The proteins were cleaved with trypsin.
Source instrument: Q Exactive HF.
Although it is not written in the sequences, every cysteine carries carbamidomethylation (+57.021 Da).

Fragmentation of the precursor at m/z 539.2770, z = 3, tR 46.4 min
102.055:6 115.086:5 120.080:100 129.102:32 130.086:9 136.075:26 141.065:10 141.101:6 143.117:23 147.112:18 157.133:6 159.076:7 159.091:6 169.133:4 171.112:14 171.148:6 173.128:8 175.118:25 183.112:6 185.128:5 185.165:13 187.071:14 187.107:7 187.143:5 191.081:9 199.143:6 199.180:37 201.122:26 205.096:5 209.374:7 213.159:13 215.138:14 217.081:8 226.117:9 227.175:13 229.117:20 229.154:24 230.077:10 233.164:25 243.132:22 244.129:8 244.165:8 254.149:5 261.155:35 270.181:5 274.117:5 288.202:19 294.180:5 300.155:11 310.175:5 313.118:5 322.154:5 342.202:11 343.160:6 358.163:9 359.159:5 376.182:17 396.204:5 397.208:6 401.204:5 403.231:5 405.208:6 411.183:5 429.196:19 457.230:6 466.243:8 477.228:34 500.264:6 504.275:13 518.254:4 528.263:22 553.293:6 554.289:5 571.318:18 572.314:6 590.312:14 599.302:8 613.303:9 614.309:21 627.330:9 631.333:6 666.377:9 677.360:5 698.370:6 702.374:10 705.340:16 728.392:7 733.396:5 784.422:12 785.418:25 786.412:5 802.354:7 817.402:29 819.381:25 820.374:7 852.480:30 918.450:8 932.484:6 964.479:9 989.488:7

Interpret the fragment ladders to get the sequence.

The precursor, m/z 539.2770 with charge state 3+, has neutral mass 1614.809 Da.

Here is the y series, read from the C-terminus and starting from water plus a proton (19.018):
y1 147.112: +128.094 = K
y2 261.155: +114.043 = N
y3 376.182: +115.027 = D
y4 477.228: +101.046 = T
y5 590.312: +113.084 = L/I
y6 705.340: +115.028 = D
y7 819.381: +114.041 = N
y8 918.450: +99.069 = V
y9 989.488: +71.038 = A
How far from the last y ion to MH+? 626.33 = a gap of unknown composition

b fragments, read from the N-terminus, starting with one proton (1.007):
b? 187.071: +186.064 = perhaps W, or A + D, or E + G (order unknown)
b? 300.155: +113.084 = L/I
b? 429.196: +129.041 = E
b? 528.263: +99.067 = V
b? 627.330: +99.067 = V
b? 698.370: +71.040 = A

These steps get as far as {186.064}LEVVAVNDLTDNK, leaving the gaps open. Read L as L or I.

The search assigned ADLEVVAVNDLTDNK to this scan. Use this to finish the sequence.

186.064: AD, 186.064 by calculation
Total: 1614.810 Da calculated, 1614.809 Da from the precursor.

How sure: 0.99
Annotation:
261.155 → y2
477.228 → y4
129.102 → y1-H2O
819.381 → y7
528.263 → b5
429.196 → b4
147.112 → y1
376.182 → y3
705.340 → y6
590.312 → y5
187.071 → b2
300.155 → b3
342.202 → internal-LEV
358.163 → internal-DLE
130.086 → y1-NH3
627.330 → b6
918.450 → y8
244.129 → y2-NH3
159.076 → a2
802.354 → y7-NH3
989.488 → y9
457.230 → internal-DLEV
343.160 → internal-NDL
102.055 → imm E
698.370 → b7
359.159 → y3-NH3
411.183 → b4-H2O
401.204 → a4
270.181 → internal-VVA